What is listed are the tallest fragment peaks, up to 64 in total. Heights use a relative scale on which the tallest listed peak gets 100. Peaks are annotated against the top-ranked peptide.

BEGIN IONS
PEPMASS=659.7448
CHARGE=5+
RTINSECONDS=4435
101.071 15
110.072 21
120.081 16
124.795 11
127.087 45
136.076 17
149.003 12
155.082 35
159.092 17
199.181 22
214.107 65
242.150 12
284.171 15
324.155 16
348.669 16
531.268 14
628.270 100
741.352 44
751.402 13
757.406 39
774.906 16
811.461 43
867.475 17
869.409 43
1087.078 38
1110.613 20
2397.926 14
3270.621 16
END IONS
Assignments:
y2 +HK 284.171
y10 1110.613
y14^2 774.906
y20^2 1087.078
y21^3 +P 757.406
b6 628.270
b7 +I 741.352
b8 +Q 869.409
int GP-CO 127.087
int GP 155.082
int IQ 242.150
int PPE 324.155
imm. Q 101.071
imm. H 110.072
Match: HTSTSNIQVGPPELTAISN[Deamidated]HVSSPLELSIHK
Chance of being right: 85%
PTMs: deamidation on N19; Theoretical neutral mass: 3293.6892 Da; Precursor error: -0.5 ppm; Bond coverage: 8 of 30; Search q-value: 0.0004; Measured neutral mass: 3293.688 Da; Residues the ladder does not order: H1-N6, V9-G10, P12-I17, S18-V21, S22-I29, H30-K31

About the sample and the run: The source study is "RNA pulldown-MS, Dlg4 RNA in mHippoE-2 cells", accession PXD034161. Taxon: Mus musculus. Experimental condition: strain: mHippoE-2; material: hippocampal cell line lysate; extract: RNA pulldown, streptavidin-agarose, biotin elution. Digest: trypsin. The spectra were recorded on Q Exactive HF.